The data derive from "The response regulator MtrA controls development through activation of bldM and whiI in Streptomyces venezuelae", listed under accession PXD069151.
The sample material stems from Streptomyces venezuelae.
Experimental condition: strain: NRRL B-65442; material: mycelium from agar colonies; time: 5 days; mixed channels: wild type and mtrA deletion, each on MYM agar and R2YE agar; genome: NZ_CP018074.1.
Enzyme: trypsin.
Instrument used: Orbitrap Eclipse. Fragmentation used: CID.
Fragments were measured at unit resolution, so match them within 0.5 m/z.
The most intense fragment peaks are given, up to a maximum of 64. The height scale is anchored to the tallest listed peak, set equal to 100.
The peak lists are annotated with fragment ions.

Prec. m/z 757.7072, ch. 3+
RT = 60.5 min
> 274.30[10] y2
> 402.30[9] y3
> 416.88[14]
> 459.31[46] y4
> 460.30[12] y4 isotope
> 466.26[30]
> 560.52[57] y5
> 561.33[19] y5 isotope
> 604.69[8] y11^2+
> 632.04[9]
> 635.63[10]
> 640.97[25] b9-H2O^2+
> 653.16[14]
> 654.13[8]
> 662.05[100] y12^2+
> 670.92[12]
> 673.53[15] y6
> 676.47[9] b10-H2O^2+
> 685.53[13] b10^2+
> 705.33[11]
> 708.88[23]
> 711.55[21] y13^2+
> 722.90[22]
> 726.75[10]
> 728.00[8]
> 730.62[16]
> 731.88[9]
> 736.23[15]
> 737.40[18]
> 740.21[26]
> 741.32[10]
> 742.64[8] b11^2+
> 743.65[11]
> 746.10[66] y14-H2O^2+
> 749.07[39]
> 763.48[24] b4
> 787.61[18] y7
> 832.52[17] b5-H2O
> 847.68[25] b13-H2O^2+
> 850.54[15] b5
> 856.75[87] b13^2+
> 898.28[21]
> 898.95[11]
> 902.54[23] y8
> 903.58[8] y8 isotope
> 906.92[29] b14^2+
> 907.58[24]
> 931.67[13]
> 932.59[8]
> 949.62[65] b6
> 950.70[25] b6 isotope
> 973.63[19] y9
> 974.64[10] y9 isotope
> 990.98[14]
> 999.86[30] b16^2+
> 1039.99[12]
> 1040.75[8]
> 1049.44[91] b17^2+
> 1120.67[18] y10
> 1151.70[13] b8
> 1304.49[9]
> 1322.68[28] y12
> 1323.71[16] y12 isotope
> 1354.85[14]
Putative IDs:
1. (+304.21)-DLTESVN(+0.98)SM(+15.99)ADNLTGQVR - 85%
Mods: a TMTpro tag on the N-terminus, deamidation on N7 and oxidation on M9 | Formula: C86[13C]7H156N24[15N]2O37S | Precursor mass error: -1.0 ppm | Bond coverage: 14 of 17 | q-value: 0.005 | Species: Streptomyces venezuelae | Precursor neutral mass: 2270.100 Da